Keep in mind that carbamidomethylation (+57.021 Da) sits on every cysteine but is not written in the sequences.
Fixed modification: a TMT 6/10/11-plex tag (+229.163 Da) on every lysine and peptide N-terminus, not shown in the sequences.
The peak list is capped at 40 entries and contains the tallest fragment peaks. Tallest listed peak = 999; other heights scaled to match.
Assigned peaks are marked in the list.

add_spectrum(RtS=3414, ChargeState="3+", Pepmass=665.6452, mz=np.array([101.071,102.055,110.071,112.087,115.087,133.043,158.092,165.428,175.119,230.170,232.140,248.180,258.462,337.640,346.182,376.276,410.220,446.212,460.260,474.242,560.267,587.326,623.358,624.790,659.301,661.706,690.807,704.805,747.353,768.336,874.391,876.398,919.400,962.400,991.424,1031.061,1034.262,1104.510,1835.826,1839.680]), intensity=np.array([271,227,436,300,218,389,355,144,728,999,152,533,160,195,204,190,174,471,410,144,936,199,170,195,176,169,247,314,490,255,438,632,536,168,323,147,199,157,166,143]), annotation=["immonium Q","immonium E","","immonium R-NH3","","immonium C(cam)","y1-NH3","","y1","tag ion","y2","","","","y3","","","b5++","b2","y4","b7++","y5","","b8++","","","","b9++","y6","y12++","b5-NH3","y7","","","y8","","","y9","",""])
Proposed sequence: TECRDIDECLQNGR
Match probability: 99%
Modifications: only the fixed ones; Elemental formula: C75[13C]4H132N25[15N]O30S2; Bond coverage: 10 of 13; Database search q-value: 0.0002; Protein match: Fibrillin-1 (Fbn1, Q61554); Observed mass: 1993.914 Da

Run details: Species: Mus musculus. Proteins were digested with trypsin. Fragmentation by HCD; spectra measured on Q Exactive.